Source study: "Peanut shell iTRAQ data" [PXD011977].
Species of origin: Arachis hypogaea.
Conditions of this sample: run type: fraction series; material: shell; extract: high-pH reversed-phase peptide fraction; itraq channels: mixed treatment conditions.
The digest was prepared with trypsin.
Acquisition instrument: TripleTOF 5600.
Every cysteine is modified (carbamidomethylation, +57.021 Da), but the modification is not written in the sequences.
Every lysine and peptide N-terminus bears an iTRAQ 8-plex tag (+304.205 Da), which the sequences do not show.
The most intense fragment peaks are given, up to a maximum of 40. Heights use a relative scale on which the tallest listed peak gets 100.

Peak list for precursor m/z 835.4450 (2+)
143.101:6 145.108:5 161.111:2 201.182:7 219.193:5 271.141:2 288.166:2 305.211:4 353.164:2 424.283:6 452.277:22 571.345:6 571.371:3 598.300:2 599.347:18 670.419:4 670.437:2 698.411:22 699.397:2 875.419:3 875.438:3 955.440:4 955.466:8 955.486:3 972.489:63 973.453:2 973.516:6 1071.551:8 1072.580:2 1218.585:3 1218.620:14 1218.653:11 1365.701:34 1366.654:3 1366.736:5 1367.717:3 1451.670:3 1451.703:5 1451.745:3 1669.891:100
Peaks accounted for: 271.141 y2-NH3, 288.166 y2, 305.211 whole tag, 424.283 a1, 452.277 b1, 571.345 a2, 598.300 internal PPFQQ, 599.347 b2, 670.419 a3, 698.411 b3, 875.438 y7, 955.466 y8-NH3, 972.489 y8, 1071.551 y9, 1218.620 y10, 1365.701 b9-NH3, 1669.891 precursor
Match: FFVPPFQQSP[+15.9949]R
Probability correct: 70%
Precursor neutral mass: 1668.875 Da